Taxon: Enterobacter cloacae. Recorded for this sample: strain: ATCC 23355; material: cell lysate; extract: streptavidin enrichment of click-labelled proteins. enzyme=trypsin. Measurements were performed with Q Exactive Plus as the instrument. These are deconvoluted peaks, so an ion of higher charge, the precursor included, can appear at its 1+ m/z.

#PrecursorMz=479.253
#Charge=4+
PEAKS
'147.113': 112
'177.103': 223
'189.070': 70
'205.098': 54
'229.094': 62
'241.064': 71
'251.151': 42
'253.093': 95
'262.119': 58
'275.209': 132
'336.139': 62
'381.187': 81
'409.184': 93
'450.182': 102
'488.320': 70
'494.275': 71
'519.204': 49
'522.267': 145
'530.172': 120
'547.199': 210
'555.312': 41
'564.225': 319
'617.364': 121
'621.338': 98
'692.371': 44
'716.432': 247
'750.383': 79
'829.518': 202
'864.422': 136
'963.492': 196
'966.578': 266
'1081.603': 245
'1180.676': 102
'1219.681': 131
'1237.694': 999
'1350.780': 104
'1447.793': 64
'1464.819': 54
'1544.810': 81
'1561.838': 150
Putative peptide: MGFNNLGVDHLVENVKK
How sure: 0.99
Intensity explained: 78%
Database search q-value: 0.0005
Protein: Dihydroorotate dehydrogenase (quinone) (pyrD, A0A4Q2E839)
Residues: 113-129
Taxon: Enterobacter cloacae
Measured neutral mass: 1912.983 Da
Residues whose order the peaks leave open: M1-G2, N14-V15
Assigned peaks: 147.11 -> y1, 275.21 -> y2, 488.32 -> y4, 617.36 -> y5, 716.43 -> y6, 829.52 -> y7, 966.58 -> y8, 1081.60 -> y9, 1180.68 -> y10, 1237.69 -> y11, 1350.78 -> y12, 1464.82 -> y13, 189.07 -> b2, 336.14 -> b3, 450.18 -> b4, 564.23 -> b5, 1219.68 -> y11-H2O, 1447.79 -> y13-NH3, 1561.84 -> y14-NH3, 547.20 -> b5-NH3, 177.10 -> internal GF-CO, 205.10 -> internal GF, 229.09 -> internal NN, 251.15 -> internal HL, 253.09 -> internal DH, 262.12 -> internal FN, 409.18 -> internal GVDH